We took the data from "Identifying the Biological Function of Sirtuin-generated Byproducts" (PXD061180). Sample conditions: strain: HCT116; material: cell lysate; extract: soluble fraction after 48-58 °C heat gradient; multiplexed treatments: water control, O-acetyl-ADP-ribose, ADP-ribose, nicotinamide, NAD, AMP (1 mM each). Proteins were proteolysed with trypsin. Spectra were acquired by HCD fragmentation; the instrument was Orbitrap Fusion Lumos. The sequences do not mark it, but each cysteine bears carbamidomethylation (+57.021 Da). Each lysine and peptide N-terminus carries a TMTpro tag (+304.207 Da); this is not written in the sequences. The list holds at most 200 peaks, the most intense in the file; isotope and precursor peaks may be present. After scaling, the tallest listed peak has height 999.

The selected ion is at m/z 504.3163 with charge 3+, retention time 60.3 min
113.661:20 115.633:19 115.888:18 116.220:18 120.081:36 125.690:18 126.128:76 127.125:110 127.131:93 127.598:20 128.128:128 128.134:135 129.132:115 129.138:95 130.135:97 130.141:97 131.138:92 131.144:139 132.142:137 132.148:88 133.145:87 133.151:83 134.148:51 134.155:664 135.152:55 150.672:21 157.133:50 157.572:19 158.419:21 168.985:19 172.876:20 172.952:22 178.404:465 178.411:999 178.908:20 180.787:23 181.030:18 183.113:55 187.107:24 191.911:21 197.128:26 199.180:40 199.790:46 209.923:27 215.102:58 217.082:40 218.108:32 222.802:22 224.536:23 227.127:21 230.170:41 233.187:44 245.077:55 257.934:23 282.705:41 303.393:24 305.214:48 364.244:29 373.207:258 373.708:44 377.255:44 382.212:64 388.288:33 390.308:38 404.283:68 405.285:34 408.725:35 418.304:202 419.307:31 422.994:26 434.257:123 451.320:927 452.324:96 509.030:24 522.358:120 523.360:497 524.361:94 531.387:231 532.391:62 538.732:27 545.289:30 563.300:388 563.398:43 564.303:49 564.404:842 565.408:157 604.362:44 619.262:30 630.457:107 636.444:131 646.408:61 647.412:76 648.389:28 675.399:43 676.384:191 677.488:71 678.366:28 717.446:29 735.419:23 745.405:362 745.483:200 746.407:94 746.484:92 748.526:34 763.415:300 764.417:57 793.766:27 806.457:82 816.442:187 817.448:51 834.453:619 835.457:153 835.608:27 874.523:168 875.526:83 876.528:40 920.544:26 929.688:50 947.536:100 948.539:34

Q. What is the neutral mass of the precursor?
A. The m/z less the proton mass (1.00728), all multiplied by 3, is 1509.927 Da.

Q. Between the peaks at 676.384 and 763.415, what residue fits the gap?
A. Here the gap is 87.031, a match for serine (S) with its residue mass of 87.032.

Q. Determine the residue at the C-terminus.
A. The residue is lysine (K).

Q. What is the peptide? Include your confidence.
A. EELSAILK
Estimated confidence: secure, 99%

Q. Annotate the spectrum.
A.
451.320 y1
564.404 y2
282.705 y2 2+
677.488 y3
748.526 y4
434.257 b1
563.300 b2
676.384 b3
763.415 b4
834.453 b5
947.536 b6
545.289 b2-H2O
745.405 b4-H2O
816.442 b5-H2O
648.389 a3
735.419 a4
806.457 a5
305.214 tag ion
126.128 reporter ion
127.125 reporter ion
127.131 reporter ion
128.128 reporter ion
128.134 reporter ion
129.132 reporter ion
129.138 reporter ion
130.135 reporter ion
130.141 reporter ion
131.138 reporter ion
131.144 reporter ion
132.142 reporter ion
132.148 reporter ion
133.145 reporter ion
133.151 reporter ion
134.148 reporter ion
134.155 reporter ion
135.152 reporter ion
452.324 y1 iso1
564.303 b2 iso1
565.408 y2 iso1
746.407 b4-H2O iso1
764.417 b4 iso1
817.448 b5-H2O iso1
835.457 b5 iso1
948.539 b6 iso1

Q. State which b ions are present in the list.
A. b1, b2, b3, b4, b5 and b6.

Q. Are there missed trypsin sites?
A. The peptide contains none.

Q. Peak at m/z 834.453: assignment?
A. What appears at m/z 834.453 is b5, namely the first 5 residues (EELSA), charge 1+.

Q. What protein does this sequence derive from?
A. Chromodomain-helicase-DNA-binding protein 1 (CHD1, O14646), residues 963 to 970.